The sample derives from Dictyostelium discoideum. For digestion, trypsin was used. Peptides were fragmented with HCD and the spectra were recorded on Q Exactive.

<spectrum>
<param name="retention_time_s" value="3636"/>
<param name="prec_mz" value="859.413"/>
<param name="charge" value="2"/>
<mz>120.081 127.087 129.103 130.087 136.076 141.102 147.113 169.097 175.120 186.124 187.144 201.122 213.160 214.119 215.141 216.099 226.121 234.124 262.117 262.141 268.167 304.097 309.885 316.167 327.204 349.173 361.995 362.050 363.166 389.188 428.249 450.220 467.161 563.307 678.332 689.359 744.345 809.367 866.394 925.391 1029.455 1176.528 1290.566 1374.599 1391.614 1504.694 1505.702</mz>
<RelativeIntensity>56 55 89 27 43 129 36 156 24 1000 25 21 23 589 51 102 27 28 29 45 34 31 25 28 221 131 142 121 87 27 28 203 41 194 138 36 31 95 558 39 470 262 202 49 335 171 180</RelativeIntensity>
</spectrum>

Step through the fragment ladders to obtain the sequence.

Precursor (2+) at m/z 859.413: neutral mass 1716.811 Da.

y series, read from the C-terminus, starting from water plus a proton (19.018):
y1 147.113: +128.095 = K
y2 262.141: +115.028 = D
y3 349.173: +87.032 = S
y4 450.220: +101.047 = T
y5 563.307: +113.087 = L/I
y6 678.332: +115.025 = D
y7 809.367: +131.035 = M
y8 866.394: +57.027 = G
y9 1029.455: +163.061 = Y
y10 1176.528: +147.073 = F
y11 1290.566: +114.038 = N
y12 1391.614: +101.048 = T
y13 1504.694: +113.080 = L/I
What remains between the final y ion and the whole peptide (MH+)? 213.12 = a gap consistent with G + R, or N + V

b ions read from the N-terminal end; the starting point is a proton (1.007):
b2 214.119: +213.112 = a gap consistent with G + R, or N + V
b3 327.204: +113.085 = L/I
b4 428.249: +101.045 = T
b6 689.359: +261.110 = a gap consistent with F + N

Together the steps give (213.112 Da)LTNFYGMDLTSDK, with each open stretch written as its mass. Any L could be I.

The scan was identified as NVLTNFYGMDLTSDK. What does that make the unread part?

- NV: calculated 213.111, observed 213.112
Total: 1716.803 Da calculated, 1716.811 Da from the precursor.

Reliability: 0.99
Ions assigned: 186.124: a2, 214.119: b2, 866.394: y8, 1029.455: y9, 1391.614: y12, 1176.528: y10, 327.204: b3, 450.220: y4, 1290.566: y11, 563.307: y5, 1505.702: y13 13C, 1504.694: y13, 678.332: y6, 349.173: y3, 216.099: int TN, 809.367: y7, 129.103: y1-H2O, 363.166: int TNF, 120.081: immonium F, 215.141: int LT, 1374.599: y12-NH3, 262.141: y2, 136.076: immonium Y, 467.161: int YGMD, 689.359: b6, 147.113: y1, 304.097: int GMD, 744.345: y13-NH3++, 262.117: int NF, 428.249: b4, 234.124: int NF-CO, 130.087: y1-NH3, 187.144: int LT-CO, 213.160: int VL